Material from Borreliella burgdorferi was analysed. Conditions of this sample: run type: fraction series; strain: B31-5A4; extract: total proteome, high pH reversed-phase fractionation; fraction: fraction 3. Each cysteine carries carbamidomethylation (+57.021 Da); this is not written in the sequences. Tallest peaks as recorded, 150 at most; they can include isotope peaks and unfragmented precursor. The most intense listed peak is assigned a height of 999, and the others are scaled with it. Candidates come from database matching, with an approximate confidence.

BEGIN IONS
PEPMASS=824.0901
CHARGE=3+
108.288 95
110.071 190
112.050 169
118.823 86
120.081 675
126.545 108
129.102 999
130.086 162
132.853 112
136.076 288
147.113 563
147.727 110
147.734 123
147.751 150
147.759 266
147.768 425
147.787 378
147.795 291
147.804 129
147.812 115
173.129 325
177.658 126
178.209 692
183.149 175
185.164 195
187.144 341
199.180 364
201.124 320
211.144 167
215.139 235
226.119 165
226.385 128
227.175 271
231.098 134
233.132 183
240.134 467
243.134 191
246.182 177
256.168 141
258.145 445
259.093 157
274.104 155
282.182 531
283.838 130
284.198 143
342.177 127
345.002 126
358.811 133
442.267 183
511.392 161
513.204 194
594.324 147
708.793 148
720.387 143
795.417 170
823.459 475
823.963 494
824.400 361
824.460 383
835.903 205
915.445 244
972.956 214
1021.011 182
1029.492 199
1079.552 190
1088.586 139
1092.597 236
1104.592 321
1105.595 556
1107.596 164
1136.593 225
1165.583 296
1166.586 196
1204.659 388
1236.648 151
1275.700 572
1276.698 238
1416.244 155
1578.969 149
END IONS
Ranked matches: no reliable match
Precursor neutral mass: 2469.248 Da